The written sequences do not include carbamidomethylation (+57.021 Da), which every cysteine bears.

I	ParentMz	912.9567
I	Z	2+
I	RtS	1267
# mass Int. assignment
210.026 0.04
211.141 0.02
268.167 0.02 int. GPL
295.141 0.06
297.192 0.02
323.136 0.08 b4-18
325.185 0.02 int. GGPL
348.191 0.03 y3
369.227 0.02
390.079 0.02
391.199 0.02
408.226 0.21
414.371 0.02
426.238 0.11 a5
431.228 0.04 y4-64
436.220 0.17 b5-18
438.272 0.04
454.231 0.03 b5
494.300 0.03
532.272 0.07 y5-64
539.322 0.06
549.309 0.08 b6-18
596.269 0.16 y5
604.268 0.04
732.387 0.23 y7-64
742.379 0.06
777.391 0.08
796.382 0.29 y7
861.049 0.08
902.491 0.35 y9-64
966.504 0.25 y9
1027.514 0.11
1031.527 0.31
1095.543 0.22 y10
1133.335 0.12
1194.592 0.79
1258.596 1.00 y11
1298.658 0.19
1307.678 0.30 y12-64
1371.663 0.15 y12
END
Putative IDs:
- EGGPLLYEGISLTM[Oxidation]NSK, 90%
PTMs: oxidation on M14
Chemical formula: C79H129N19O28S
Theoretical neutral mass: 1823.8975 Da
Precursor error: +0.7 ppm
Explained intensity: 61%
Cleavages seen: 7 of 16
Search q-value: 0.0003
Precursor neutral mass: 1823.899 Da
Order not shown by the fragments: E1-L5, G9-I10, S11-L12, T13-M14, N15-K17

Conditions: Digestion of the proteins employed trypsin.